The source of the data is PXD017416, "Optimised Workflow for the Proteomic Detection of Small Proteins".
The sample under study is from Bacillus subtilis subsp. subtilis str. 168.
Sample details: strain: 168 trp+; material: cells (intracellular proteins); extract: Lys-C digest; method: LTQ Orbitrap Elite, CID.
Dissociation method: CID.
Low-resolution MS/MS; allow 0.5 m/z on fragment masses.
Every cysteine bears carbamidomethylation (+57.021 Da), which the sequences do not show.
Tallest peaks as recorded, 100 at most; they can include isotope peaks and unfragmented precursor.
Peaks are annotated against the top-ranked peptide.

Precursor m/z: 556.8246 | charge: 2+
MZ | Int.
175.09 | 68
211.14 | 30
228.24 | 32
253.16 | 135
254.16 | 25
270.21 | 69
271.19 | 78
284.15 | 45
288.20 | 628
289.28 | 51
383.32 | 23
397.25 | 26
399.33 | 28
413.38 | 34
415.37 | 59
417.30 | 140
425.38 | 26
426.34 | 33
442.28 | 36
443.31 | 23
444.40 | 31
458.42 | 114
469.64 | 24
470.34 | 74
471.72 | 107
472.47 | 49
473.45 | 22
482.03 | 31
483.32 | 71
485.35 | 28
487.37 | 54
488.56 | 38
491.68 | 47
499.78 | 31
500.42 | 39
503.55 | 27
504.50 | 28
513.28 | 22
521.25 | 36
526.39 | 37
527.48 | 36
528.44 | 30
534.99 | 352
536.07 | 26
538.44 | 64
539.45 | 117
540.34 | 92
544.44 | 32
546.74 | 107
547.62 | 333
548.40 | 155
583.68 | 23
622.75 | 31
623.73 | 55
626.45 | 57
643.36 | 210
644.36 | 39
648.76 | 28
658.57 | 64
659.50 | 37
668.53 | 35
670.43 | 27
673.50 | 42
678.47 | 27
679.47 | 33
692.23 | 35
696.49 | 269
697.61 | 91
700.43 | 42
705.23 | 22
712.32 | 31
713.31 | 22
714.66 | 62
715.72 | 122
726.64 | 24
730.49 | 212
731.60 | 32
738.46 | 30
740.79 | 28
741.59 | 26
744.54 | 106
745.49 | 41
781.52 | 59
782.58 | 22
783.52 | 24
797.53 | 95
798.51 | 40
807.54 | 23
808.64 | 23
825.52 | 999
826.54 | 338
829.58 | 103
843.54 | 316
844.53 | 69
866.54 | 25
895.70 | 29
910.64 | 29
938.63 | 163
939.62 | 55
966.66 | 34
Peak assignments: y1 at 175.09, b2-NH3 at 253.16, y2 at 288.20, y3-H2O at 399.33, y3 at 417.30, b4 at 470.34, a5 at 539.45, precursor-H2O²⁺ at 547.62, y5 at 643.36, y5 13C at 644.36, b6-H2O at 678.47, b6-NH3 at 679.47, b6 at 696.49, b6 13C at 697.61, y6 at 744.54, y6 13C at 745.49, a7 at 797.53, b7-H2O at 807.54, b7 at 825.52, b7 13C at 826.54, y7 at 843.54, y7 13C at 844.53, b8 at 938.63, b8 13C at 939.62
Proposed peptides:
1) IRVTPEELR, near certain
Molecular formula: C48H85N15O15
Error: -0.3 ppm
Explained intensity: 54%
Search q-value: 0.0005
Protein match: Protein YukE (yukE, C0SP85)
Protein positions: 5-13
Observed mass: 1111.635 Da